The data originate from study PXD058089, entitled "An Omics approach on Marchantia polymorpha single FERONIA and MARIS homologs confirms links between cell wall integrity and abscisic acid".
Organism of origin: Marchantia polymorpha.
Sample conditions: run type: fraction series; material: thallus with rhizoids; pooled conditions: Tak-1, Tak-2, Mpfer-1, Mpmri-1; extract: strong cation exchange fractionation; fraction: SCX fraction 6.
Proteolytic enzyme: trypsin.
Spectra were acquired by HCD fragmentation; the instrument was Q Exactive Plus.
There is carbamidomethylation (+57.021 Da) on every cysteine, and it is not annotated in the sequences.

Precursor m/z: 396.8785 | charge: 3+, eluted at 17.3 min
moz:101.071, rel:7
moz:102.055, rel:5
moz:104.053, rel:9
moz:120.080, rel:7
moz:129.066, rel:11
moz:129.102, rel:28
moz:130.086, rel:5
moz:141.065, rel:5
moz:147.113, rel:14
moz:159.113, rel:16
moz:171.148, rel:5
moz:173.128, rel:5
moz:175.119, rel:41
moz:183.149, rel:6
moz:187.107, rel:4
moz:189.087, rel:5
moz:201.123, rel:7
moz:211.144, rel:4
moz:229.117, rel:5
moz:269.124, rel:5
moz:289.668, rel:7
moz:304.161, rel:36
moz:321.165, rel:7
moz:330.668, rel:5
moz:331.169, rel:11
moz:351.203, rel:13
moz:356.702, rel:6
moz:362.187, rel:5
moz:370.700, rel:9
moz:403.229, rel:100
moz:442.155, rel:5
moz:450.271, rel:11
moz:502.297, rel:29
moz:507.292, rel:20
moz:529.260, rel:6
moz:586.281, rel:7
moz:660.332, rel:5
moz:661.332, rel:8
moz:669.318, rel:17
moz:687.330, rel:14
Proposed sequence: KVEGDGTVVER (99%)
Chemical formula: C49H85N15O19
Explained intensity: 54%
Organism: Marchantia polymorpha
Explained peaks: {"imm(E)": 102.055, "int(TV-CO)": 173.128, "y1": 175.119, "int(TV)": 201.123, "b2-NH3": 211.144, "int(VE)": 229.117, "y2": 304.161, "y3": 403.229, "y4": 502.297, "b5": 529.260, "b6": 586.281, "b7-H2O": 669.318, "b7": 687.330}